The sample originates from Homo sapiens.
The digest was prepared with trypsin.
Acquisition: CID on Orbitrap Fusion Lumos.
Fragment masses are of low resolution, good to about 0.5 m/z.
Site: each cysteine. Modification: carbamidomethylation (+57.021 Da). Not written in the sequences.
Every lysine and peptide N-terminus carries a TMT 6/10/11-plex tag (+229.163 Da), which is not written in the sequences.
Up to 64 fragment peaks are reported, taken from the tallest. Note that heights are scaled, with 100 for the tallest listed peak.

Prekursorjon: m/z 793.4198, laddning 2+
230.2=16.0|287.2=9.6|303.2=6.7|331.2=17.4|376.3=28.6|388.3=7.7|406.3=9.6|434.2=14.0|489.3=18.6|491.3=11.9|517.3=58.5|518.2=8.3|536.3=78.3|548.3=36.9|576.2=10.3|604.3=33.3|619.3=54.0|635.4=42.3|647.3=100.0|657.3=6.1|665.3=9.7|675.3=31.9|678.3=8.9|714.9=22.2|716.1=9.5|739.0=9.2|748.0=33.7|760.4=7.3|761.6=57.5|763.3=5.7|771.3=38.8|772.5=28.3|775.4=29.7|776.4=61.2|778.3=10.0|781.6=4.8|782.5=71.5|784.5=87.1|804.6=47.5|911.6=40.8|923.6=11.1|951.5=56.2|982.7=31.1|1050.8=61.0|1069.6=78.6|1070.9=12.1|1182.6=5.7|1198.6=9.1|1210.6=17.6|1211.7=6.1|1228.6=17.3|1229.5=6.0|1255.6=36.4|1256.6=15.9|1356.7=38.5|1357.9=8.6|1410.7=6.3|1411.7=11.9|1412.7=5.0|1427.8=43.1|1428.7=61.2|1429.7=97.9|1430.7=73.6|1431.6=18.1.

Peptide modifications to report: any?
No reportable modification.

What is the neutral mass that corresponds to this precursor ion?
Result 1584.825 Da; calc: (m/z − 1.00728) × 2.

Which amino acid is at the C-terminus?
Lysine, K.

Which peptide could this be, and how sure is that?
TGESAEFVCK
Posterior probability: 0.99

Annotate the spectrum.
* 784.5 = precursor-H2O(2+)
* 1069.6 = y(7)
* 536.3 = y(2)
* 782.5 = y(4)
* 517.3 = b(3)
* 951.5 = b(7)
* 804.6 = b(6)
* 635.4 = y(3)
* 911.6 = y(5)
* 1255.6 = y(9)
* 604.3 = b(4)
* 675.3 = b(5)
* 982.7 = y(6)
* 376.3 = y(1)
* 489.3 = a(3)
* 1210.6 = b(9)
* 331.2 = b(1)
* 1256.6 = y(9) 13C
* 576.2 = a(4)
* 1198.6 = y(8)
* 518.2 = b(3) 13C
* 388.3 = b(2)
* 303.2 = a(1)
* 657.3 = b(5)-H2O
* 1211.7 = b(9) 13C
* 1182.6 = a(9)